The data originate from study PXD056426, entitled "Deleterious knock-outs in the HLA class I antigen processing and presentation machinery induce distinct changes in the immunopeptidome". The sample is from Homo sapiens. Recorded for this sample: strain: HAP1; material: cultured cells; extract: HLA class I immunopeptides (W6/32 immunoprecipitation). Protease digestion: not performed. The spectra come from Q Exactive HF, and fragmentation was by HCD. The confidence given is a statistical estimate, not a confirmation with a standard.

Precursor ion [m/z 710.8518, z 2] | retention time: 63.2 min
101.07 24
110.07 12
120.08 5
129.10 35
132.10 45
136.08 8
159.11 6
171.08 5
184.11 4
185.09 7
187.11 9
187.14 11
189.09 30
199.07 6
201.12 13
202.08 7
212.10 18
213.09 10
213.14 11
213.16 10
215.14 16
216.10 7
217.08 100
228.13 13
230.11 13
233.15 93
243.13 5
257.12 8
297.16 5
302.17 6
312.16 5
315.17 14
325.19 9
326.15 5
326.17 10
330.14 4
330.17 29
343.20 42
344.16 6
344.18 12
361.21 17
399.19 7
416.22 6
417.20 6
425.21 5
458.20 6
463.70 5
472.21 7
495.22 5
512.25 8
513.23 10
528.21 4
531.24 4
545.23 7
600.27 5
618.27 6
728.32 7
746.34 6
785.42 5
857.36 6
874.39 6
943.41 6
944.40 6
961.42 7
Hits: {"SELSNSQQSVQTL": "high"}
Formula: C57H97N17O25
Calculated mass: 1419.6842 Da
Precursor error: +3.4 ppm
Matched intensity: 79%
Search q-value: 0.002
Measured neutral mass: 1419.689 Da
Residues whose order the peaks leave open: S1-E2
Assigned peaks:
132.10 → y1 +L
233.15 → y2 +T
361.21 → y3 +Q
217.08 → b2 +SE
330.17 → b3 +L
417.20 → b4 +S
531.24 → b5 +N
618.27 → b6 +S
746.34 → b7 +Q
874.39 → b8 +Q
961.42 → b9 +S
215.14 → y2-H2O
343.20 → y3-H2O
344.18 → y3-NH3
785.42 → y7-H2O
199.07 → b2-H2O
312.16 → b3-H2O
399.19 → b4-H2O
513.23 → b5-H2O
600.27 → b6-H2O
728.32 → b7-H2O
857.36 → b8-NH3
943.41 → b9-H2O
944.40 → b9-NH3
189.09 → a2
302.17 → a3
159.11 → internal SV-CO
187.11 → internal SV
201.12 → internal LS
202.08 → internal SN
212.10 → internal QT-H2O
216.10 → internal SQ
228.13 → internal VQ
230.11 → internal QT
243.13 → internal EL
257.12 → internal QQ
297.16 → internal LSN-H2O
315.17 → internal LSN
326.15 → internal SQQ-H2O
330.14 → internal NSQ
344.16 → internal SQQ
416.22 → internal SVQT
458.20 → internal NSQQ
101.07 → immonium Q